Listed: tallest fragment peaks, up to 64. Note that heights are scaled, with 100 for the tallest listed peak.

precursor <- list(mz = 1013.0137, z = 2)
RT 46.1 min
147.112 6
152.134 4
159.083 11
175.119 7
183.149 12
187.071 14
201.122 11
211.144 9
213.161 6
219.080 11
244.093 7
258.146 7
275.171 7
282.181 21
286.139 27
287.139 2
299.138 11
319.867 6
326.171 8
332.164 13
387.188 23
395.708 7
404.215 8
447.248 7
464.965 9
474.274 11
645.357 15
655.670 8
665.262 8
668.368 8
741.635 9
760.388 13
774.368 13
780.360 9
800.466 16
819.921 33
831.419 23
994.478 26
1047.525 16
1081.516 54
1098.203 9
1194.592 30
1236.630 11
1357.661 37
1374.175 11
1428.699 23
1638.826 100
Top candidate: DAVTPLAYLSYADQLEQK (0.99)
PTMs: none | Chemical formula: C91H141N21O31 | Monoisotopic mass: 2024.0102 Da | Share of listed intensity explained: 70% | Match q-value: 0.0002 | Precursor neutral mass: 2024.013 Da
Annotation:
- y1, 147.112
- internal PL-28, 183.149
- b2, 187.071
- internal VT, 201.122
- internal PL, 211.144
- internal DQ, 244.093
- a3, 258.146
- y2, 275.171
- internal PLA, 282.181
- b3, 286.139
- b4, 387.188
- y3, 404.215
- y5, 645.357
- b7, 668.368
- y6, 760.388
- y14(2+), 819.921
- b8, 831.419
- y8, 994.478
- y9, 1081.516
- b11, 1194.592
- y11, 1357.661
- y12, 1428.699
- y14, 1638.826

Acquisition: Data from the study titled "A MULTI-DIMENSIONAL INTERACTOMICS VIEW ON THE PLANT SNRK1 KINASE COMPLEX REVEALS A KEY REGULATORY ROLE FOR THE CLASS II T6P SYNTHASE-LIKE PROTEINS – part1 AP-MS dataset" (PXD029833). The biological material was derived from Arabidopsis thaliana. The protease here was trypsin.